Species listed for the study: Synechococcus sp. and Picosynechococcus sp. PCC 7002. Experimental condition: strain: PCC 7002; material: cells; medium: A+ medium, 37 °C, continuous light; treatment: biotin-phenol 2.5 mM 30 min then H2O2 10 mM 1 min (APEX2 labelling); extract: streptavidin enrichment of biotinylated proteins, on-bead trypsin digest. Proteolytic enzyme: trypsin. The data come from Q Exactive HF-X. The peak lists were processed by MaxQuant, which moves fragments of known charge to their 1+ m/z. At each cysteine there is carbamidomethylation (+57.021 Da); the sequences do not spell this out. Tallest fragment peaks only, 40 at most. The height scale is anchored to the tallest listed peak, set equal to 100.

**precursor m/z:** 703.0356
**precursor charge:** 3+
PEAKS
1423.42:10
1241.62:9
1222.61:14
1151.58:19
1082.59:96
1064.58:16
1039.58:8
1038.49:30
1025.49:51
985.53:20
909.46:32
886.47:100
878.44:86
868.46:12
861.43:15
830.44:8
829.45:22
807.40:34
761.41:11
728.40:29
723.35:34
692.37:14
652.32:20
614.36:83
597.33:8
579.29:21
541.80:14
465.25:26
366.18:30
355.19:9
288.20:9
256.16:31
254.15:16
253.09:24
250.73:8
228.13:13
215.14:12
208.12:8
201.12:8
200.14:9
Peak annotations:
y_2 +IR: 288.20
y_5 +PTQ: 614.36
y_6 +N: 728.40
y_7 +T: 829.45
y_8 +G: 886.47
y_9 +V: 985.53
y_10 +P: 1082.59
y_10++: 541.80
b_2 +DH: 253.09
b_3 +L: 366.18
b_4 +V: 465.25
b_5 +N: 579.29
b_6 +L: 692.37
b_7 +D: 807.40
b_8 +A: 878.44
b_9 +F: 1025.49
y_5-NH3: 597.33
y_8-H2O: 868.46
y_10-H2O: 1064.58
b_8-NH3: 861.43
NL-CO internal: 200.14
NL internal: 228.13
PVG internal: 254.15
PVGT internal: 355.19
Peptide call: DHLVNLDAFPVGTNPTQIR
How sure: confident, 99%
Other contenders: -
PTMs: none
Molecular formula: C93H147N27O29
Calculated mass: 2106.0858 Da
Precursor error: -0.4 ppm
Intensity explained: 74%
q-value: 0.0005